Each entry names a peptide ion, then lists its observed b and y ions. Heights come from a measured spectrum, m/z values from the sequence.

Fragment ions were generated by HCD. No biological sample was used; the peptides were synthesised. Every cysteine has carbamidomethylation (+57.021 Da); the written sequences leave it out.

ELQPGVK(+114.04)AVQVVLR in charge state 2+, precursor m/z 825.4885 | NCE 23
175.119	2	y1
243.134	1	b2
288.203	1	y2
371.193	10	b3
387.271	3	y3
486.340	1	y4
563.359	1	y9++
614.398	3	y5
624.335	4	b6
640.396	100	y11++
704.425	9	y12++
713.467	2	y6
784.504	6	y7
866.473	1	b7
1026.642	9	y8
1036.579	2	b9
1125.710	2	y9
1182.732	2	y10
1279.784	29	y11

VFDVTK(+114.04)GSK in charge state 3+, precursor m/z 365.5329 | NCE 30
147.113	16	y1
234.145	12	y2
247.144	15	b2
291.166	65	y3
317.680	3	y5++
362.171	26	b3
367.214	3	y6++
424.727	1	y7++
431.227	2	b7++
461.239	2	b4
498.261	3	y8++
533.304	41	y4
634.352	100	y5
733.420	36	y6
848.447	31	y7

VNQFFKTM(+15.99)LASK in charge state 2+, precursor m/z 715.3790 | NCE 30
147.113	33	y1
214.119	52	b2
234.145	73	y2
305.182	36	y3
342.177	86	b3
418.266	14	y4
489.246	26	b4
544.794	12	y9++
565.301	12	y5
598.810	3	b10++
608.823	50	y10++
636.314	11	b5
665.845	98	y11++
666.349	100	y6
764.409	3	b6
794.444	50	y7
865.457	4	b7
941.512	83	y8
1012.492	7	b8
1088.581	70	y9
1125.576	7	b9
1196.613	11	b10
1216.639	20	y10

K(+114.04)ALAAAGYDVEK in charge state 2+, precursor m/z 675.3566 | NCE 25
147.113	34	y1
276.155	6	y2
314.182	43	b2
375.224	11	y3
427.266	48	b3
490.251	6	y4
498.303	26	b4
569.341	22	b5
602.304	11	b11++
640.378	18	b6
653.314	10	y5
710.336	22	y6
781.373	31	y7
852.410	56	y8
923.447	83	y9
975.489	9	b9
1036.531	100	y10
1074.558	8	b10
1107.568	24	y11
1203.600	23	b11

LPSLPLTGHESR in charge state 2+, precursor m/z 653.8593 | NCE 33
175.119	3	y1
211.144	13	b2
262.151	9	y2
298.176	35	b3
391.194	2	y3
400.206	1	y7++
411.260	8	b4
448.733	25	y8++
505.275	8	y9++
508.313	1	b5
528.253	3	y4
548.791	2	y10++
585.274	8	y5
597.317	21	y11++
686.322	12	y6
799.406	7	y7
896.458	100	y8
1009.543	6	y9
1096.575	18	y10
1193.627	3	y11

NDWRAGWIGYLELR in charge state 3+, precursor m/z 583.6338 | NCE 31
175.119	5	y1
230.077	7	b2
265.668	2	y4++
288.203	14	y2
347.200	3	y5++
417.246	15	y3
432.253	1	y7++
443.701	5	b7++
500.243	2	b8++
528.754	3	b9++
530.330	30	y4
572.258	2	b4
667.372	4	y11++
693.393	19	y5
700.316	9	b6
750.414	100	y6
760.412	28	y12++
817.926	9	y13++
863.499	10	y7
886.395	40	b7
999.480	4	b8
1056.501	8	b9
1219.564	1	b10

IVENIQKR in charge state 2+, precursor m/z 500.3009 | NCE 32
175.119	17	y1
213.160	17	b2
303.214	4	y2
329.703	4	y5++
342.202	2	b3
394.225	12	y6++
431.272	6	y3
443.759	23	y7++
456.245	2	b4
658.399	25	y5
787.442	100	y6
886.510	21	y7